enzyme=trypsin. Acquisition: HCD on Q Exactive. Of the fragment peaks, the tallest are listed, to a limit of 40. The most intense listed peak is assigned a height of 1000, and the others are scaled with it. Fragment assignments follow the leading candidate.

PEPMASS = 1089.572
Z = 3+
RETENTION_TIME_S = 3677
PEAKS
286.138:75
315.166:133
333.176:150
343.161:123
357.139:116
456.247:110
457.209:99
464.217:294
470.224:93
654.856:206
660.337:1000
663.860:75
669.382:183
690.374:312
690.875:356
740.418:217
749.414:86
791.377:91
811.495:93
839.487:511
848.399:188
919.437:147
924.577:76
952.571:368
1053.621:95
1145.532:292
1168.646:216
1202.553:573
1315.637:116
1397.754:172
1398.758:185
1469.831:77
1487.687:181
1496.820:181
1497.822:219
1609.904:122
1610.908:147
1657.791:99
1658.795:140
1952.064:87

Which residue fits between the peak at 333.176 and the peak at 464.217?
For a gap of 131.041, the match is methionine (M), with residue mass 131.040.

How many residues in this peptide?
Peptide length = 32 residues.

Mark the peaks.
333.18 = y3; 464.22 = y4; 660.34 = y6; 791.38 = y7; 848.40 = y8; 919.44 = y9; 1145.53 = y11; 1202.55 = y12; 1315.64 = y13; 1487.69 = y15; 1657.79 = y17; 669.38 = b5; 740.42 = b6; 839.49 = b7; 952.57 = b8; 1053.62 = b9; 1168.65 = b10; 663.86 = b12^2+; 1397.75 = b13; 1496.82 = b14; 1609.90 = b15; 1952.06 = b19; 315.17 = y3-H2O; 654.86 = b12-H2O^2+; 690.37 = b13-H2O^2+; 811.50 = a7; 924.58 = a8; 286.14 = internal LGD; 343.16 = internal GLGD; 457.21 = internal PVME; 690.88 = b13-H2O^2+ isotope; 1398.76 = b13 isotope; 1497.82 = b14 isotope; 1610.91 = b15 isotope; 1658.80 = y17 isotope

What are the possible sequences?
RWNLVAVITDGTAVLGLGDIGPEAGMPVMEGK (prob. 99%)